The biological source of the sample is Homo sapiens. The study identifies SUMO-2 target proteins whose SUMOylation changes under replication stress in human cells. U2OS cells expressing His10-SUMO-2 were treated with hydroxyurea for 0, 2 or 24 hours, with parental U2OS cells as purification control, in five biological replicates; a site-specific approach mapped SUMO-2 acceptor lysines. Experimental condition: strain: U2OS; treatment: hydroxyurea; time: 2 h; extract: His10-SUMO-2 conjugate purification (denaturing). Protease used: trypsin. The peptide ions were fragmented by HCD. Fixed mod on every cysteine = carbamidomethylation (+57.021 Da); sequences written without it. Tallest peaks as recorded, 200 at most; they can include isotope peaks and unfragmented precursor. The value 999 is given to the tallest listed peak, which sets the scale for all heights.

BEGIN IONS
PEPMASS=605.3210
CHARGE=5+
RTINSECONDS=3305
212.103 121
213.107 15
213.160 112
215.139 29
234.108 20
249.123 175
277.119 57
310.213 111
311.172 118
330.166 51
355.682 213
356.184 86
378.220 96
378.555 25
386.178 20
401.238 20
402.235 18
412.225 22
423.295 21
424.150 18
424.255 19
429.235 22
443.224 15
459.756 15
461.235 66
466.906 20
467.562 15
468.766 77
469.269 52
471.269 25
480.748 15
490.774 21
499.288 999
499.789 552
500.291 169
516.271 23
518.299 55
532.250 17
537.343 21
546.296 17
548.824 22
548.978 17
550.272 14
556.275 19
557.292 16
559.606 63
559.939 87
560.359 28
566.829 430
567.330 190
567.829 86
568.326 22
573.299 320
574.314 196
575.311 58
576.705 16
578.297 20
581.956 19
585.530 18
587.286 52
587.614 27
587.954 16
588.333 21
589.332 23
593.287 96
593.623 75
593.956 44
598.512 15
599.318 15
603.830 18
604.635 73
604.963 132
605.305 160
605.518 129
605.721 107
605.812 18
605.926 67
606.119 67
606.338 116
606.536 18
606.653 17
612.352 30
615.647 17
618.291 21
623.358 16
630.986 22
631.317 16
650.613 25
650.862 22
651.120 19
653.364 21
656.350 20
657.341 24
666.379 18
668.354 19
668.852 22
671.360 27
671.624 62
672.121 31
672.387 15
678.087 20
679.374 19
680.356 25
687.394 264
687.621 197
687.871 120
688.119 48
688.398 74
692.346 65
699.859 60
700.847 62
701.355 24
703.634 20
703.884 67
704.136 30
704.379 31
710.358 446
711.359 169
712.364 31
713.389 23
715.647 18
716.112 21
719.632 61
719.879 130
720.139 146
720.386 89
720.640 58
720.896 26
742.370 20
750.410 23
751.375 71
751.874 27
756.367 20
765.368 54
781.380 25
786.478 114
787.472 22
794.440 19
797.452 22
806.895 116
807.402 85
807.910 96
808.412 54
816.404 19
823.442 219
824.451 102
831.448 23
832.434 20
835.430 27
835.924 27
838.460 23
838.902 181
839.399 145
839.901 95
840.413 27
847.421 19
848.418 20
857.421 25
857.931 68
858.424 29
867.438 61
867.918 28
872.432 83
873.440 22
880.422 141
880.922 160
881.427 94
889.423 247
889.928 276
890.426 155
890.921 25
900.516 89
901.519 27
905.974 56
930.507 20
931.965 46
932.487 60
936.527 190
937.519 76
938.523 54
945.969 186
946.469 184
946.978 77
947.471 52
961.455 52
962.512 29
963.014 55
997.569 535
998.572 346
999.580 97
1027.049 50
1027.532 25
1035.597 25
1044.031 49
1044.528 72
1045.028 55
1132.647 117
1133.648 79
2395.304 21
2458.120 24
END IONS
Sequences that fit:
1. FEM[Oxidation]GHVRARNLAYDTLPVLIHGNGPTK: 90%
PTMs: oxidation on M3
Chemical formula: C134H212N40O38S
Share of listed intensity explained: 42%
Source protein: Procollagen-lysine,2-oxoglutarate 5-dioxygenase 1 (PLOD1, Q02809)
Protein positions: 221-247
Protein's organism: Homo sapiens
Residues whose order the peaks leave open: F1-E2, G4-L11, G24-K27
Ion assignments: 249.123 -> a2, 277.119 -> b2, 310.213 -> internal LPV, 330.166 -> internal DTL, 355.682 -> y7 2+, 356.184 -> y7 2+ 13C, 378.220 -> y11 3+, 378.555 -> y11 3+ 13C, 402.235 -> y4, 412.225 -> y8 2+, 423.295 -> internal LPVL, 424.150 -> b3, 443.224 -> b11 3+, 459.756 -> y9-H2O 2+, 466.906 -> b12 3+, 468.766 -> y9 2+, 469.269 -> y9 2+ 13C, 516.271 -> y5, 518.299 -> y10 2+, 556.275 -> y6-NH3, 559.606 -> b14 3+, 559.939 -> b14 3+ 13C, 560.359 -> internal PVLIH, 566.829 -> y11 2+, 567.330 -> y11 2+ 13C, 567.829 -> y11 2+ 13C2, 568.326 -> y11 2+ 13C3, 573.299 -> y6, 593.287 -> b15 3+, 593.623 -> b15 3+ 13C, 593.956 -> b15 3+ 13C2, 630.986 -> b16 3+, 631.317 -> b16 3+ 13C, 692.346 -> y7-H2O, 699.859 -> b12 2+, 710.358 -> y7, 711.359 -> y7 13C, 712.364 -> y7 13C2, 781.380 -> b13 2+, 823.442 -> y8, 824.451 -> y8 13C, 838.902 -> b14 2+, 839.399 -> b14 2+ 13C, 839.901 -> b14 2+ 13C2, 880.422 -> b15-H2O 2+, 880.922 -> b15-H2O 2+ 13C, 881.427 -> b15-H2O 2+ 13C2, 889.423 -> b15 2+, 889.928 -> b15 2+ 13C, 890.426 -> b15 2+ 13C2, 890.921 -> b15 2+ 13C3, 936.527 -> y9, 945.969 -> b16 2+, 946.469 -> b16 2+ 13C, 946.978 -> b16 2+ 13C2, 947.471 -> b16 2+ 13C3, 1035.597 -> y10, 1044.031 -> b18 2+, 1044.528 -> b18 2+ 13C, 1045.028 -> b18 2+ 13C2, 1132.647 -> y11, 1133.648 -> y11 13C